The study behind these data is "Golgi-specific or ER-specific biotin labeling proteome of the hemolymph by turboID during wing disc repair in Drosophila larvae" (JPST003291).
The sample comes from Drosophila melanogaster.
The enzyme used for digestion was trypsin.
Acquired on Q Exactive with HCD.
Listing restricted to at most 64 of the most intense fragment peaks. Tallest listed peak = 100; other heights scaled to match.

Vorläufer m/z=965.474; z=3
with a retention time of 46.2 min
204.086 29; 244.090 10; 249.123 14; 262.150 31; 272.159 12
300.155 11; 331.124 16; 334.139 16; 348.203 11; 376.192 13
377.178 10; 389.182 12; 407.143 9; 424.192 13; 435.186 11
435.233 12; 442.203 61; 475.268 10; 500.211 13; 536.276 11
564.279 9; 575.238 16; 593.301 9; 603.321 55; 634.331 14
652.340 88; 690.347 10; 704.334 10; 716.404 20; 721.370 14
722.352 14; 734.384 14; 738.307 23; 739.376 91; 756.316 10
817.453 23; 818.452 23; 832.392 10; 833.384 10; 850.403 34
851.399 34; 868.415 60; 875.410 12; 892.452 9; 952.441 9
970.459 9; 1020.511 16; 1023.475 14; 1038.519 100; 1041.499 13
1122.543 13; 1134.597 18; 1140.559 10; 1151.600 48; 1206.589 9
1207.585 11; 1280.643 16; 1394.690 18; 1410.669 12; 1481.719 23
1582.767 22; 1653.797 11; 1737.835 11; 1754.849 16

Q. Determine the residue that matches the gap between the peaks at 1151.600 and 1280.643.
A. Observed 129.043, residue mass 129.043, matched to glutamate (E).

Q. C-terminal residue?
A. It is glutamine (Q).

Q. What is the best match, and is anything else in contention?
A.
1. GEFTGTYITAVTATSNEIK[Acetyl]ESPLHGTQ - firm, 99%

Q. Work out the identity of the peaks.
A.
| m/z | ion |
|---|---|
| 1038.52 | y_9 |
| 739.38 | y_7 |
| 652.34 | y_6 |
| 442.20 | y_4 |
| 868.42 | y_8 |
| 1151.60 | y_10 |
| 851.40 | b_8-18 |
| 850.40 | y_8-18 |
| 1481.72 | y_13 |
| 738.31 | b_7-18 |
| 1582.77 | y_14 |
| 1394.69 | y_12 |
| 1020.51 | y_9-18 |
| 1754.85 | y_16 |
| 334.14 | b_3 |
| 331.12 | internal-SNE |
| 1280.64 | y_11 |
| 1023.48 | b_10-18 |
| 634.33 | y_6-18 |
| 722.35 | y_7-17 |
| 249.12 | internal-FT |
| 424.19 | y_4-18 |
| 1122.54 | b_11-18 |
| 435.23 | internal-SPLH |
| 272.16 | internal-TAV |
| 1410.67 | y_26-17^2 |
| 300.16 | internal-K[Acetyl]E |
| 1653.80 | y_15 |
| 435.19 | b_4 |
| 1737.84 | y_16-17 |
| 348.20 | internal-PLH |
| 756.32 | b_7 |
| 1140.56 | b_11 |
| 244.09 | internal-NE |
| 952.44 | b_9-18 |
| 970.46 | b_9 |

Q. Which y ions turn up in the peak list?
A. y4, y6, y7, y8, y9, y10, y11, y12, y13, y14, y15 and y16.